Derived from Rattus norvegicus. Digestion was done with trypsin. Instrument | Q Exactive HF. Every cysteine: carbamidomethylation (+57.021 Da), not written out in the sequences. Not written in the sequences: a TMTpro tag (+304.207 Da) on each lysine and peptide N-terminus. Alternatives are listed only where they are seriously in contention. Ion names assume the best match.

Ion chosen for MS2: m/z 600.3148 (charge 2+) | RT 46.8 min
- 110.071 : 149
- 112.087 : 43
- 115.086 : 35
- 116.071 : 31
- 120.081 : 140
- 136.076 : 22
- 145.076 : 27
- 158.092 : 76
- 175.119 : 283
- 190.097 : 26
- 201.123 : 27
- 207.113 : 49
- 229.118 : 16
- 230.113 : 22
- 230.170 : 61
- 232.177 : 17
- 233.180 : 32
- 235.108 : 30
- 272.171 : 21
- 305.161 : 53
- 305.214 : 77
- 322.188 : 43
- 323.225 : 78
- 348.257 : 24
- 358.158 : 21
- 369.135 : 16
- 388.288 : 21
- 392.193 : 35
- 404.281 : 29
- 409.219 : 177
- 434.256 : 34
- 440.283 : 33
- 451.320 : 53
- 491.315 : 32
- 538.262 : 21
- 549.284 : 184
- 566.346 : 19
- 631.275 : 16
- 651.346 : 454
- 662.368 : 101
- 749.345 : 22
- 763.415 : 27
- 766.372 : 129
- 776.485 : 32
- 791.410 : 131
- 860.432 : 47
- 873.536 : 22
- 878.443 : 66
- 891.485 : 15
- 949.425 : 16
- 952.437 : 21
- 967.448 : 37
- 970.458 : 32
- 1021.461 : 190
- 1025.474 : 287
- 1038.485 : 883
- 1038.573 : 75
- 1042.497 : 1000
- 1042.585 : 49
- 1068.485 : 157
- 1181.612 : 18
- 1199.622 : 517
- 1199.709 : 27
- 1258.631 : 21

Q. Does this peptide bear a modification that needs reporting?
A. No reportable modification.

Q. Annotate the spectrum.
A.
112.087	imm(R-NH3)
120.081	imm(F)
158.092	y1-NH3
175.119	y1
305.161	y2-NH3
305.214	tag ion
322.188	y2
358.158	internal DLE
392.193	y3-NH3
409.219	y3
434.256	b1
538.262	y4
549.284	b2
651.346	y5
662.368	b3
749.345	y6-NH3
763.415	a4
766.372	y6
791.410	b4
860.432	b5-H2O
878.443	b5
1199.622	precursor

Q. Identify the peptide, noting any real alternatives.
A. {"EDLESFR": "high"}

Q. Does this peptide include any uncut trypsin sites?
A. The peptide contains none.

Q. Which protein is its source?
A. Zinc finger protein 483 (Zfp483, A6KDV6), residues 43 to 49.

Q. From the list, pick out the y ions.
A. y1, y2, y3, y4, y5 and y6.